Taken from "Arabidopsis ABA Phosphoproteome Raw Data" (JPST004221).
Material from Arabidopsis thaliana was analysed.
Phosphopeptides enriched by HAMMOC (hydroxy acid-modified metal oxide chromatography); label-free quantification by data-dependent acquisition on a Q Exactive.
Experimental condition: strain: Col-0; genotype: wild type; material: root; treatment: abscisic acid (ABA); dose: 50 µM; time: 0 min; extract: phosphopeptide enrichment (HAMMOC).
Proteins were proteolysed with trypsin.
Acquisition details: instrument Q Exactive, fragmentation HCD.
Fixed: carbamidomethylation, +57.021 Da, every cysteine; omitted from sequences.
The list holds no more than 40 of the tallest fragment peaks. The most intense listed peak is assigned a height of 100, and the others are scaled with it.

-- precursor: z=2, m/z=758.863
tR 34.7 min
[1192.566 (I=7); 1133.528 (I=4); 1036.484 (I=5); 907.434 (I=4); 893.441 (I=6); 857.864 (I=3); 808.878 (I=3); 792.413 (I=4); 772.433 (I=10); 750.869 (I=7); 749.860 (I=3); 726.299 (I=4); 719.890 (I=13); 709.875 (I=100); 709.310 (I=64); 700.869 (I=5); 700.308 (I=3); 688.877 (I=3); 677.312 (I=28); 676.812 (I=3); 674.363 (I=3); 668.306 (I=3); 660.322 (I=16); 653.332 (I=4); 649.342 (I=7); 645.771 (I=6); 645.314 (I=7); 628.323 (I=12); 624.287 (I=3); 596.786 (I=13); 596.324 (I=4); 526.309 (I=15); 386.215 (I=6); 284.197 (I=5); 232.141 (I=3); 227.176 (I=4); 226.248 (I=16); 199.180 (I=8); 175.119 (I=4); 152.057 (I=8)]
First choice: LLGVEDEHPS[Phospho]KGR (confidence 0.99)
Mods: phosphorylation on S10; Formula: C61H102N19O24P; Share of listed intensity explained: 45%; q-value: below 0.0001; Protein: (thale cress) hypothetical protein (At4g37100, A0A178UX01); Residues: 644-656; Protein's organism: Arabidopsis thaliana
Assigned peaks: y1 = 175.119, a2 = 199.180, b2 = 227.176, y2 = 232.141, b3 = 284.197, y5-H3PO4 = 526.309, y11-H3PO4++ = 596.786, y5 = 624.287, y11++ = 645.771, y12-H3PO4++ = 653.332, p-H3PO4++ = 709.875, p-H2O++ = 749.860, y7-H3PO4 = 792.413, b8 = 893.441, y8-H3PO4 = 907.434, y9-H3PO4 = 1036.484, y11-H3PO4 = 1192.566